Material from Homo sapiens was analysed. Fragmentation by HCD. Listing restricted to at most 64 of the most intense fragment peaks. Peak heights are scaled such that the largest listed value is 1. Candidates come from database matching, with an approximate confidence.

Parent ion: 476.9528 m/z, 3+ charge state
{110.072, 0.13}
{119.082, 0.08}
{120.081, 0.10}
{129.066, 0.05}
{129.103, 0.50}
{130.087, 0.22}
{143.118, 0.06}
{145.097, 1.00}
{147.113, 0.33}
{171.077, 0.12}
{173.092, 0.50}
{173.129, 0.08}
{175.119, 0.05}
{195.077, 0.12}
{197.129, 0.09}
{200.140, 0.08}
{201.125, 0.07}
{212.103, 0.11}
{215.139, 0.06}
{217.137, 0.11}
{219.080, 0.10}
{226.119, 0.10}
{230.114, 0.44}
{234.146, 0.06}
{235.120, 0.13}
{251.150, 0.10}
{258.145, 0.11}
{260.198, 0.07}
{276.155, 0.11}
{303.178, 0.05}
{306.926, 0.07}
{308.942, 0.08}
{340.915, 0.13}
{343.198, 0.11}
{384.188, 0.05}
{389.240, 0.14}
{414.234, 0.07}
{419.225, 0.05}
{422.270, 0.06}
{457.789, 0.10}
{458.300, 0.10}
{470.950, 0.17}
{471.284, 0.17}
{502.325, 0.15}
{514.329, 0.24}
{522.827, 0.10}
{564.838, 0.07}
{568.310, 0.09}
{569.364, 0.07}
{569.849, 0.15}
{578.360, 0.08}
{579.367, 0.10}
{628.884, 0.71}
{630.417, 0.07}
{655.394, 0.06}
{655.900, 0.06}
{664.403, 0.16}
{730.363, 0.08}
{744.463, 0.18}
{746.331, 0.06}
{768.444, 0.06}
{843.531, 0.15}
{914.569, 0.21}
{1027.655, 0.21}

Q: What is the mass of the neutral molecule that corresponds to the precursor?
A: That works out to 1427.837 Da: (m/z − 1.00728) × 3.

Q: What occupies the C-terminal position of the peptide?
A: Leucine or isoleucine, L/I.

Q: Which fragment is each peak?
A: a2 at 145.097, b2 at 173.092, int TQ-18 at 212.103, int TQ at 230.114, int KE at 258.145, int TQL at 343.198, b4-18 at 384.188, y3 at 389.240, int ATQL at 414.234, y7^2+ at 422.270, y8^2+ at 457.789, p-18^3+ at 470.950, p-18^3+ 13C at 471.284, y4 at 502.325, y9^2+ at 514.329, b6-18 at 568.310, y10-17^2+ at 569.849, y10^2+ at 578.360, y11^2+ at 628.884, y5 at 630.417, y12-18^2+ at 655.394, y12-18^2+ 13C at 655.900, y12^2+ at 664.403, y6 at 744.463, y7 at 843.531, y8 at 914.569, y9 at 1027.655

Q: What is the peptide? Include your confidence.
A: TATQLAVNKIKEI
Confidence: 99%